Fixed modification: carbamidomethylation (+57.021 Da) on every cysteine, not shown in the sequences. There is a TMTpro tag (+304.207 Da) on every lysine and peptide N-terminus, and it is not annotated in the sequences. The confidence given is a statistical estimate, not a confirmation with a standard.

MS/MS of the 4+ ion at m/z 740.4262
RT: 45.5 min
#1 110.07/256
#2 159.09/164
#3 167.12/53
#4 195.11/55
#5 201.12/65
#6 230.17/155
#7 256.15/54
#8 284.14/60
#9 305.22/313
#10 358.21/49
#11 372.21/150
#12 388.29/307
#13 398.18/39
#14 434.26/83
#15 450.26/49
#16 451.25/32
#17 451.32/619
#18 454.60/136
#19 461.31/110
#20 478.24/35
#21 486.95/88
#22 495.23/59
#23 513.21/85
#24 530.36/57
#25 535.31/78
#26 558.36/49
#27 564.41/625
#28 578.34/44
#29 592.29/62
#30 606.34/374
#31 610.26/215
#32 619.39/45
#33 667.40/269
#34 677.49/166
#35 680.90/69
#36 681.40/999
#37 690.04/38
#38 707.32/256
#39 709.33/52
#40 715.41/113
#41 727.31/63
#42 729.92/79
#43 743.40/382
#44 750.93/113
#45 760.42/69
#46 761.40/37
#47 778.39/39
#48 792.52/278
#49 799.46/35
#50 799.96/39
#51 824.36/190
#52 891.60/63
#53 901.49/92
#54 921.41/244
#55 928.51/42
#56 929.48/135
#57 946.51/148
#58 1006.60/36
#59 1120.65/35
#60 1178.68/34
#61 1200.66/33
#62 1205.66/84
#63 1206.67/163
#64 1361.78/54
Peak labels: 451.32 (y1); 564.41 (y2); 677.49 (y3); 792.52 (y4); 891.60 (y5); 1006.60 (y6); 1120.65 (y7); 750.93 (y10^2+); 799.46 (y11^2+); 434.26 (b1); 535.31 (b2); 606.34 (b3); 743.40 (b4); 372.21 (b4^2+); 929.48 (b5); 1361.78 (b6); 681.40 (b6^2+); 454.60 (b6^3+); 729.92 (b7^2+); 486.95 (b7^3+); 690.04 (b12^3+); 761.40 (b14^3+); 578.34 (a3); 715.41 (a4); 901.49 (a5); 167.12 (internal PP-CO); 195.11 (internal PP); 256.15 (internal PW-CO); 284.14 (internal PW); 398.18 (internal PWN); 478.24 (internal PPPW); 495.23 (internal PPWN); 513.21 (internal PWND); 530.36 (internal KP); 592.29 (internal PPPWN); 610.26 (internal PPWND); 619.39 (internal WK); 707.32 (internal PPPWND); 727.31 (internal PWNDVD); 110.07 (immonium H); 159.09 (immonium W); 305.22 (intact tag); 799.96 (y11^2+ 13C)
Assignment: ETAHWKPPPWNDVDILK (prob. 0.99)
Chemical formula: C120[13C]21H215N27[15N]6O35; Intensity explained: 75%; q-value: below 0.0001; Protein: NADH dehydrogenase [ubiquinone] iron-sulfur protein 2, mitochondrial (Ndufs2, Q91WD5); Residues: 57-73; Species: Mus musculus; Stretches of unproven order: P8-W10

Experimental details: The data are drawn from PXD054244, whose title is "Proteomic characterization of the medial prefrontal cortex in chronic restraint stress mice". Taxonomy: Mus musculus. Sample conditions: material: medial prefrontal cortex. Protease for the digest: trypsin. The measurements were made on Orbitrap Fusion Lumos.